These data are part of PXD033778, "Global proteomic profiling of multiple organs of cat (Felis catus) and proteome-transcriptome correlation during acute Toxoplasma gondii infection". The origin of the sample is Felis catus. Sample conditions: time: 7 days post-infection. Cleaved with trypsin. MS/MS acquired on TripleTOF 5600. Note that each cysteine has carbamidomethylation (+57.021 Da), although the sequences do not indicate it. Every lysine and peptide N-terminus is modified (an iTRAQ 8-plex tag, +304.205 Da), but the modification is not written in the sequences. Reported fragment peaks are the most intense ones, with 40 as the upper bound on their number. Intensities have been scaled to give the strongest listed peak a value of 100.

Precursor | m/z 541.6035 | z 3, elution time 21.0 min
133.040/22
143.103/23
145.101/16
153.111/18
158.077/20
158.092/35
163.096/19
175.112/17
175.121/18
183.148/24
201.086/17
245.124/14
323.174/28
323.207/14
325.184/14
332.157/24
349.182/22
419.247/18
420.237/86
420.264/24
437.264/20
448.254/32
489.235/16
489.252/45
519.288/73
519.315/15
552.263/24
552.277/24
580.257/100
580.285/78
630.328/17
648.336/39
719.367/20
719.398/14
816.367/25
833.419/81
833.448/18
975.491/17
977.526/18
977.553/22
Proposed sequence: DCPLNAEAVSSR
Confidence: 0.99
Molecular formula: C59[13C]7H111N20[15N]O24S
Backbone bonds with an ion: 8 of 11
From protein: AP complex subunit beta (AP1B1, A0ABI7ZF95)
Species: Felis catus
Precursor neutral mass: 1621.789 Da
Ion assignments:
m/z 158.092: y1-NH3
m/z 175.121: y1
m/z 201.086: int. AE
m/z 245.124: y2-NH3
m/z 332.157: y3-NH3
m/z 349.182: y3
m/z 420.237: b1
m/z 448.254: y4
m/z 519.288: y5
m/z 552.277: a2
m/z 630.328: y6-H2O
m/z 648.336: y6
m/z 719.367: y7
m/z 833.419: y8
m/z 975.491: b6